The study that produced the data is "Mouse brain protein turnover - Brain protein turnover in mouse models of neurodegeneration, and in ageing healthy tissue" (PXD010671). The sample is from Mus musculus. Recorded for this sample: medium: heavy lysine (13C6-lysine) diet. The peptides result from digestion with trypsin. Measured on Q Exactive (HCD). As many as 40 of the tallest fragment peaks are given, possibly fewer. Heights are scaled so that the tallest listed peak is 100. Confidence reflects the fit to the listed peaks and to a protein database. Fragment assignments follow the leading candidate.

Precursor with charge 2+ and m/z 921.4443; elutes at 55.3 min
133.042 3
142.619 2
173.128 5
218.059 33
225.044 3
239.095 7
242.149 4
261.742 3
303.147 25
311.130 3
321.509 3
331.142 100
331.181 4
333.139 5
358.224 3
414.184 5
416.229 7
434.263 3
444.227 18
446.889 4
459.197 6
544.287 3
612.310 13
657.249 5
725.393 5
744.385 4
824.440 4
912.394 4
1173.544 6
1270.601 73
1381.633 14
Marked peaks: 331.142 = b3; 1270.601 = y11; 218.059 = b2; 303.147 = a3; 444.227 = b4; 1381.633 = y12-17; 612.310 = y5; 416.229 = a4; 1173.544 = y10; 725.393 = y6; 242.149 = int. IQ; 133.042 = a1
Candidates, best first:
1) C[+57.0215]GIIQPGEDFLC[+57.0215]LEGK[+6.0201] 0.90
Mods: carbamidomethylation on C1, carbamidomethylation on C12 and a heavy SILAC label on K16
Formula: C73[13C]6H126N20O26S2
Monoisotopic mass: 1840.8795 Da
Backbone bonds with an ion: 7 of 15
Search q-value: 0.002
Residues whose order the peaks leave open: C1-G2, G7-F10, C12-K16